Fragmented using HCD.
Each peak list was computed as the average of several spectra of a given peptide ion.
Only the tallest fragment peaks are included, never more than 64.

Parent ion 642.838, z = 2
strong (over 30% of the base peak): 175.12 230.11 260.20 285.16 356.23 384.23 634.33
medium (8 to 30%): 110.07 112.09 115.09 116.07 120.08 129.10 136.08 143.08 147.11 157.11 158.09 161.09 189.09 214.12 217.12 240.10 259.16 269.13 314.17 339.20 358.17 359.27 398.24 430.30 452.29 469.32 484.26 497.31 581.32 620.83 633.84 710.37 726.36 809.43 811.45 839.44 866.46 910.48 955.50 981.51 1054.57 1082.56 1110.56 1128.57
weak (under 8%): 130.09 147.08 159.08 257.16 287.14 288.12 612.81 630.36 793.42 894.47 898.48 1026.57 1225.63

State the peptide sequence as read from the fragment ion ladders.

Precursor: m/z 642.838; charge: 2+; neutral mass: 1283.661 Da.

The y ladder begins at 19.018 (water plus a proton) and is read from the C-terminus:
y1 175.12: +156.10 = R
y(n) 630.36: +455.24 = a gap that this step does not resolve
y(n) 793.42: +163.06 = Y
y(n) 894.47: +101.05 = T
y(n) 1128.57: +234.10 = a gap that fits A + Y, or F + S, or H + P (order open)
Gap between the last y ion and the whole peptide (MH+): 156.10 = R

Take a proton (1.007) as the start and read the b series from the N-terminus:
b(n) 726.36: +725.35 = a gap that this step does not resolve
b(n) 839.44: +113.08 = L/I
b(n) 910.48: +71.04 = A
b(n) 981.51: +71.03 = A
b(n) 1110.56: +129.05 = E
Step from the final b ion to the whole peptide (MH+ - H2O): 156.10 = R

b 726.36 plus y 630.36 differs from the neutral mass plus two protons by 71.04 = A

These singly charged ions give only part of the sequence: R[234.10]TYALAAER. L is written for L/I.

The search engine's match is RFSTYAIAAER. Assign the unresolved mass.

234.10 = FS (calculated 234.100)
Peptide mass: 1283.662 Da (calculated).

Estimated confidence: 0.99
Fragment matches:
ion	m/z
imm R-NH3	112.09
imm F	120.08
imm Y	136.08
y(1)-H2O	157.11
y(1)-NH3	158.09
y(1)	175.12
y(2)-NH3	287.14
y(3)-NH3	358.17
y(6)	630.36
precursor-H2O²⁺	633.84
precursor-NH3²⁺	634.33
b(6)	726.36
y(7)	793.42
a(7)	811.45
b(7)	839.44
y(8)	894.47
b(8)	910.48
b(9)	981.51
a(10)	1082.56
b(10)	1110.56
y(10)	1128.57